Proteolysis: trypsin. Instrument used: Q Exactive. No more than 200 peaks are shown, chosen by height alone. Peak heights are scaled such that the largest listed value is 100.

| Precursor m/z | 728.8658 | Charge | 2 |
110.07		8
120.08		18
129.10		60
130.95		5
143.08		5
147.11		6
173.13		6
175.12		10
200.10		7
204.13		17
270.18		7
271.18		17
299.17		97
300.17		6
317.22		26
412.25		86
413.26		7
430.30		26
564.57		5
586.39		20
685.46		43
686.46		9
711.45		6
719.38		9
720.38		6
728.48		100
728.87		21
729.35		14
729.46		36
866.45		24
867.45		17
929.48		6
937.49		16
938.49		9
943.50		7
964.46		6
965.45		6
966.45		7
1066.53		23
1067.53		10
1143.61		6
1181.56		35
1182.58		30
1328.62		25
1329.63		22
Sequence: KFDEAFTMALQR (very strong, 99%)
Elemental formula: C65H101N17O19S
Monoisotopic mass: 1455.7180 Da
Error: -0.7 ppm
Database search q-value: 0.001
Precursor neutral mass: 1455.717 Da
Interpreted peaks: y10 1181.56; y11 1328.62; y7 866.45; y9 1066.53; imm. F 120.08; y7 iso1 867.45; y8 937.49; y9 iso1 1067.53; y1 175.12; y6 719.38; y6 iso1 720.38